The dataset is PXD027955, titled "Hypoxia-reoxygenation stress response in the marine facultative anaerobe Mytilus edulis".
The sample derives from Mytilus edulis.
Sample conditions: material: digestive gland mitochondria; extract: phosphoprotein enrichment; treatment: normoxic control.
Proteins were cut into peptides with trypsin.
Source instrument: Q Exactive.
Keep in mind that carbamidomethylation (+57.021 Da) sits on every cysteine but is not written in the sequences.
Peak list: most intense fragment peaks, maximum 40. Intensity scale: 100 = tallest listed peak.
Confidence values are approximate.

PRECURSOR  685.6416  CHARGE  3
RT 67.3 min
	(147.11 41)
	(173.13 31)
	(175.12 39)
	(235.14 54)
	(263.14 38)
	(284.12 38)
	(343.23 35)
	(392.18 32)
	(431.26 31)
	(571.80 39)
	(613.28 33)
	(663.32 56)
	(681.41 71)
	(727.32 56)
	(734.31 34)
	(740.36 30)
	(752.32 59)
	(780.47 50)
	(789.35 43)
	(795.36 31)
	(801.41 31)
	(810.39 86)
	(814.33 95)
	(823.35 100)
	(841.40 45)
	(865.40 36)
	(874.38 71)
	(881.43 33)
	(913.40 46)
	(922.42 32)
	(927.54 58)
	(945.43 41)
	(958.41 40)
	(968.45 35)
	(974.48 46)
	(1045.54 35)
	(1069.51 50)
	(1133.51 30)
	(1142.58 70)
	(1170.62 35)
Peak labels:
- 175.12: y1 +R
- 613.28: y4 +YM(ox)Q
- 727.32: y5 +N
- 874.38: y6 +F
- 945.43: y7 +A
- 1133.51: y9 +TS
- 752.32: b7
- 823.35: b8 +A
- 922.42: b9 +V
- 663.32: y5-CH4SO
- 810.39: y6-CH4SO
- 968.45: y8-CH4SO
- 734.31: b7-H2O
- 795.36: a8
Candidate peptides:
  KDYGSNSAVTSAFNYM(ox)QR (strong, 90%)
PTMs: oxidation on M16
Monoisotopic mass: 2053.9164 Da
Share of listed intensity explained: 38%
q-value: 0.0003
Order not shown by the fragments: K1-S7, T10-S11, Y15-Q17
Probable co-eluting peptide: AHLM(ox)SEEVPADWDSKPVK (3+), giving y1 147.11, y3 343.23, b7 814.33, b8 913.40, y10 1142.58